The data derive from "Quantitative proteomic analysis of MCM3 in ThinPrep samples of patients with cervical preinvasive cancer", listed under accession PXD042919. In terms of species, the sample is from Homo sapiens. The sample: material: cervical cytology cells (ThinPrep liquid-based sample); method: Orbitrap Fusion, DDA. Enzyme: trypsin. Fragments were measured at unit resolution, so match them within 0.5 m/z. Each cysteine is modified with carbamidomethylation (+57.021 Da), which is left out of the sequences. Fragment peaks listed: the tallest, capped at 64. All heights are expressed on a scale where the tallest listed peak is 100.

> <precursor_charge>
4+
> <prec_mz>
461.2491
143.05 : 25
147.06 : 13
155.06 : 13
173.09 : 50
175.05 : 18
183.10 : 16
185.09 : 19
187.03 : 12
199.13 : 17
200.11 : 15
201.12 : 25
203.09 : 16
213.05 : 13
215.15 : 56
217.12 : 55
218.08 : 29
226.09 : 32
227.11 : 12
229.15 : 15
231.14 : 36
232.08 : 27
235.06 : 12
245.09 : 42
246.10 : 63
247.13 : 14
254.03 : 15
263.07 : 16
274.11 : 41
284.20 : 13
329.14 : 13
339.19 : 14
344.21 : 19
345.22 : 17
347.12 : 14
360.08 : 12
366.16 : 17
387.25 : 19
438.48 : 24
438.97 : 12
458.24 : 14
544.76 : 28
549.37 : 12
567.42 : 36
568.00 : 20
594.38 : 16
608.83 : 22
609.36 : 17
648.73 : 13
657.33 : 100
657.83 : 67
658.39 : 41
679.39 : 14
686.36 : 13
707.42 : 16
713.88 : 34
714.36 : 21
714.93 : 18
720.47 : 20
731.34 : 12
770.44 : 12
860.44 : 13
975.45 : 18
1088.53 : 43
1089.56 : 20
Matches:
#1 AACLLPKLDELRDE[+14.0157]GK 60%
#2 AACLLPKLDELR[+14.0157]DEGK 10%
#3 AACLLPKLDELRD[+14.0157]EGK 5%
Ions assigned for the leading candidate:
ion	m/z
b2	143.05
y1	147.06
y2-NH3	187.03
y3-H2O	329.14
y3	347.12
y6++	366.16
y9++	544.76
y14+++	567.42
y10++	608.83
y11++	657.33
y12++	713.88
y6	731.34
y13++	770.44
y7	860.44
y8	975.45
y9	1088.53
y9 13C	1089.56